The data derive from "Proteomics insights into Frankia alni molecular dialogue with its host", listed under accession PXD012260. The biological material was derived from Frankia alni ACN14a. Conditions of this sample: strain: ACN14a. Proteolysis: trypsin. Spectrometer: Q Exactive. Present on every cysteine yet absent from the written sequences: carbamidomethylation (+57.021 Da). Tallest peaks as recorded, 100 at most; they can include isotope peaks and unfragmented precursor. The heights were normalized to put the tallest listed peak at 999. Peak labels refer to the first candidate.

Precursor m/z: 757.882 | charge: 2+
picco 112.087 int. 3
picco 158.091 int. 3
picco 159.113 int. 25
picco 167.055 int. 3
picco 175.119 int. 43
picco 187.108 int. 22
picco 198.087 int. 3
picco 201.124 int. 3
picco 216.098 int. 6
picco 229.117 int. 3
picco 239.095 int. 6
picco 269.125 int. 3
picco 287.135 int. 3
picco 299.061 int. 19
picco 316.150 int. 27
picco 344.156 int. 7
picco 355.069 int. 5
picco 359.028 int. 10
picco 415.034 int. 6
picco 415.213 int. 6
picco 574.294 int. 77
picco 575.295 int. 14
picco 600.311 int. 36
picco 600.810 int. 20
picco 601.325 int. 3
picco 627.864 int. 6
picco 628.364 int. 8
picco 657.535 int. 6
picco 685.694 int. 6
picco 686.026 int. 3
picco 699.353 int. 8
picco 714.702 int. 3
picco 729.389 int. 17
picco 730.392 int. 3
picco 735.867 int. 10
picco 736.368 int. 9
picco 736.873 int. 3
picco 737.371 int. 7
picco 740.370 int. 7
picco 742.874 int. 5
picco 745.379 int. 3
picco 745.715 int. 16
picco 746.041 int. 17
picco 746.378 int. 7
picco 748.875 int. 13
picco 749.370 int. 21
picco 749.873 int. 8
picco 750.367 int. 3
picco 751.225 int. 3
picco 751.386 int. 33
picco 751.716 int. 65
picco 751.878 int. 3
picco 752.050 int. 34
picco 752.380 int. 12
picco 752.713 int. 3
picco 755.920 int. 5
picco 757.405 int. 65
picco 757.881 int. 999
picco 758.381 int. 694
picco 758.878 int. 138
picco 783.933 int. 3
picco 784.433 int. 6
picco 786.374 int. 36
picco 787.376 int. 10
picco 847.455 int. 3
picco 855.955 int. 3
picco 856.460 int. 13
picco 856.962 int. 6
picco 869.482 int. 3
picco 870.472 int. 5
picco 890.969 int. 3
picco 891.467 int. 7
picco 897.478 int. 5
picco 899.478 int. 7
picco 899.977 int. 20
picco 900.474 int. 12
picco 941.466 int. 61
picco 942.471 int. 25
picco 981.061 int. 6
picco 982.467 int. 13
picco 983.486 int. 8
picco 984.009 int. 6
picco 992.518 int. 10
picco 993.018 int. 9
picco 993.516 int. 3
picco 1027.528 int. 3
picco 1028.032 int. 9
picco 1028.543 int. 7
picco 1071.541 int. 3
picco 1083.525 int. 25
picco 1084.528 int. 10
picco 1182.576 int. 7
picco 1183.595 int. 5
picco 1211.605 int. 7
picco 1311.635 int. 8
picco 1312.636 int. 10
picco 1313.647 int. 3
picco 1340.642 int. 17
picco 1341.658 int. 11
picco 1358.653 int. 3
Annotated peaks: 175.119 y1 | 574.294 y5 | 786.374 y7 | 600.311 y11²⁺ | 187.108 b2 | 316.150 b3 | 729.389 b7 | 941.466 b9 | 1211.605 b12 | 1340.642 b13 | 158.091 y1-NH3 | 287.135 y2-NH3 | 982.467 y9-NH3 | 1182.576 y11-NH3 | 1311.635 y12-NH3 | 159.113 a2 | 748.875 precursor-H2O²⁺ | 749.370 precursor-NH3²⁺ | 757.881 precursor²⁺ | 201.124 internal-VT | 229.117 internal-VE | 112.087 imm R-NH3 | 575.295 y5 M+1 | 600.810 y11²⁺ M+1 | 730.392 b7 M+1 | 749.873 precursor-NH3²⁺ M+1 | 758.381 precursor²⁺ M+1 | 758.878 precursor²⁺ M+2 | 787.376 y7 M+1 | 942.471 b9 M+1 | 1312.636 y12-NH3 M+1 | 1313.647 y12-NH3 M+2
Peptide call: SVEVTGRPDAAQER (confident, 99%)
Modified residues: none
Elemental formula: C61H103N21O24
Monoisotopic mass: 1513.7485 Da
Share of listed intensity explained: 79%
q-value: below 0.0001
Species: Frankia alni
Order taken from the database: S1-V2, V4-R7, P8-D9, A10-Q12